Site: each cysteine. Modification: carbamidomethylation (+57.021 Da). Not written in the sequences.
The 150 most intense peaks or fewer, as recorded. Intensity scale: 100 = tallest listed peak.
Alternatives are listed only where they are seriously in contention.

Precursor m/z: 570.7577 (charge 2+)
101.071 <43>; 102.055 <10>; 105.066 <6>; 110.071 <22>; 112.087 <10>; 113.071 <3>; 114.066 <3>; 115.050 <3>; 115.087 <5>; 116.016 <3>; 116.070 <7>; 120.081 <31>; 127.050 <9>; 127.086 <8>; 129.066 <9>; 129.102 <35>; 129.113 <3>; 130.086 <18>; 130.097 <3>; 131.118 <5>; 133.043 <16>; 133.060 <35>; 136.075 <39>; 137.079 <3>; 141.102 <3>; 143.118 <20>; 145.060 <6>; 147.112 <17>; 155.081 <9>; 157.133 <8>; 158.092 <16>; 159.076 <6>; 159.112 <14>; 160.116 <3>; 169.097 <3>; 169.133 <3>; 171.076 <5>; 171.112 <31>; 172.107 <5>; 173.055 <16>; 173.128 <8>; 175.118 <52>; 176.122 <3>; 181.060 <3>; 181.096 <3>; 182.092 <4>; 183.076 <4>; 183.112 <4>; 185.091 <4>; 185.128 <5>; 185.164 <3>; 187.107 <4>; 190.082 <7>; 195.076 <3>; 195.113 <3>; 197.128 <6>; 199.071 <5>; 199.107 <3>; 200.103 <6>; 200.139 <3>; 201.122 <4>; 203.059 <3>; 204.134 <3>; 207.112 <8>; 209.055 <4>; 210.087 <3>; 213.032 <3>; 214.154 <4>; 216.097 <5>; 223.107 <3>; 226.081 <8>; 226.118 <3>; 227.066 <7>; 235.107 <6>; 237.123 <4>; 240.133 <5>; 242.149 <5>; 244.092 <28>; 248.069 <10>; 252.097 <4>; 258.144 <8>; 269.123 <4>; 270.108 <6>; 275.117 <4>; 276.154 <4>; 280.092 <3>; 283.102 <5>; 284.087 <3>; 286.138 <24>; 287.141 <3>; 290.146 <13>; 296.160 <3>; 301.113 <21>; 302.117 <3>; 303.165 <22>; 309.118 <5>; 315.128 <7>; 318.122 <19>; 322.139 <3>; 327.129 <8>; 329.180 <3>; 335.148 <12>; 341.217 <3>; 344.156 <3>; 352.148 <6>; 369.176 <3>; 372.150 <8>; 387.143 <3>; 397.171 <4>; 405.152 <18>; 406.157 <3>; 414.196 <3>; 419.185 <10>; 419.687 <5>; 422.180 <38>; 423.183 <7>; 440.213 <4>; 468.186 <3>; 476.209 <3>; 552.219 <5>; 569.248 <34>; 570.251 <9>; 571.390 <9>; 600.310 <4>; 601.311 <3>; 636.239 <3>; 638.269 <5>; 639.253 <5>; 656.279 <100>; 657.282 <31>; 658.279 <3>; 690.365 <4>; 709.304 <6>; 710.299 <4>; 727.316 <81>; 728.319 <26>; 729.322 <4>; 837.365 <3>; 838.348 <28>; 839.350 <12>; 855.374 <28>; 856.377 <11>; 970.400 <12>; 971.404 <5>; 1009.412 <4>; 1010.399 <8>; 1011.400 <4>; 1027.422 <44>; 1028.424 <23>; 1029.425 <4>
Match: LGDQASFSCR
Reliability: 99%
Modified residues: only the fixed ones; Calculated monoisotopic mass: 1139.5030 Da; Precursor mass error: -1.8 ppm; Bonds covered: 8 of 9; Protein: Ig-like domain-containing protein (ENSRNOG00000068381, A0A8I6A7L1); Termini: one end was not made by the enzyme; Order taken from the database: S6-F7
Marked peaks: 656.279 is y5; 727.316 is y6; 175.118 is y1; 1027.422 is y9; 101.071 is Imm-Q; 422.180 is y3; 120.081 is Imm-F; 657.282 is y5 M+1; 171.112 is b2; 244.092 is internal-DQ; 838.348 is y7-17; 855.374 is y7; 728.319 is y6 M+1; 286.138 is b3; 1028.424 is y9 M+1; 301.113 is internal-GDQ; 143.118 is a2; 318.122 is y2-17; 405.152 is y3-17; 158.092 is y1-17; 173.055 is internal-GD; 133.043 is Imm-C(cam); 335.148 is y2; 970.400 is y8; 839.350 is y7-17 M+1; 856.377 is y7 M+1; 248.069 is internal-SC; 419.185 is y7-18^2+; 112.087 is Imm-R-17; 207.112 is internal-SF-28; 372.150 is internal-GDQA; 1010.399 is y9-17; 258.144 is a3; 315.128 is internal-DQA; 423.183 is y3 M+1; 235.107 is internal-SF; 200.103 is internal-QA; 145.060 is internal-GD-28; 709.304 is y6-18; 159.076 is internal-AS; 216.097 is internal-DQ-28; 552.219 is y4-17; 971.404 is y8 M+1; 639.253 is y5-17; 172.107 is internal-QA-28; 419.687 is y7-18^2+ M+1; 638.269 is y5-18; 1029.425 is y9 M+2; 1011.400 is y9-17 M+1; 1009.412 is y9-18; 729.322 is y6 M+2; 397.171 is b4-17; 176.122 is y1 M+1; 322.139 is internal-SFS; 837.365 is y7-18; 129.113 is Imm-R; 414.196 is b4; 302.117 is internal-GDQ M+1; 287.141 is b3 M+1; 406.157 is y3-17 M+1

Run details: Biological source: Rattus norvegicus. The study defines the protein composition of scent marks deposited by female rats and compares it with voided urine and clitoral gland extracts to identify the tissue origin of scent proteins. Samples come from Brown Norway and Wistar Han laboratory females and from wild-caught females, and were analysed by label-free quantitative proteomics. Conditions of this sample: method: nanoLC-MS/MS, data-dependent acquisition, label-free. The protease used was trypsin.